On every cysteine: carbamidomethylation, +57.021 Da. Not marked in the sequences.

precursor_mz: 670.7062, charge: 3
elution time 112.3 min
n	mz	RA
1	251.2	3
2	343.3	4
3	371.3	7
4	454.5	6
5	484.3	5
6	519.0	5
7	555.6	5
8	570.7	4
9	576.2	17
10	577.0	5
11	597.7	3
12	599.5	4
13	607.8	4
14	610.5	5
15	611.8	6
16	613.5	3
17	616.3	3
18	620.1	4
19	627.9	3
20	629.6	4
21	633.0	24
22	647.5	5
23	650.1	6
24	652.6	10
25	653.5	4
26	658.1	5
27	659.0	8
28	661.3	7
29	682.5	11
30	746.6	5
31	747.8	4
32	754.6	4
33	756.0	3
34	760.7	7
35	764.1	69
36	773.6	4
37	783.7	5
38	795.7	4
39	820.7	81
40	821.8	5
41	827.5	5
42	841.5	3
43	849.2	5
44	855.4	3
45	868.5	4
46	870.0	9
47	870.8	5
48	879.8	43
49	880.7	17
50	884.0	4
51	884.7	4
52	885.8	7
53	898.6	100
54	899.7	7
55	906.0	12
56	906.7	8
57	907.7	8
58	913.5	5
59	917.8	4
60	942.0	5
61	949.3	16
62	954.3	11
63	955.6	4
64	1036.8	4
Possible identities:
1. LTGVLYVLDEPSIGLHQR (99%)
Chemical formula: C91H148N24O27 | Monoisotopic mass: 2009.0946 Da | Error: +1.1 ppm | Backbone bonds with an ion: 11 of 17 | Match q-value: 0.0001 | Measured neutral mass: 2009.097 Da
Ion assignments: 371.3 b4, 484.3 b5, 519.0 y9++, 576.2 y10++, 610.5 y5, 633.0 y11++, 647.5 b6, 682.5 y12++, 746.6 b7, 764.1 y13++, 820.7 y14++, 841.5 b8-H2O, 870.0 y15++, 898.6 y16++, 907.7 y8, 949.3 y17++

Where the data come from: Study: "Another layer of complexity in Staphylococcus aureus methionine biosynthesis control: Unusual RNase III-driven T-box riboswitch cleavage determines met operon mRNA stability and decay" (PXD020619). Sample organism: Staphylococcus aureus subsp. aureus str. Newman. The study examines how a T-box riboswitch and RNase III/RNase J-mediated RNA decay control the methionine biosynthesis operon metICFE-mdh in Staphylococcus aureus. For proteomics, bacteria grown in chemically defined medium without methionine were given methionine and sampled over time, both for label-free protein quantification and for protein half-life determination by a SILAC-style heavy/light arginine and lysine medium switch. The digestion used trypsin. The data were collected using CID fragmentation. Low-resolution MS/MS; allow 0.5 m/z on fragment masses.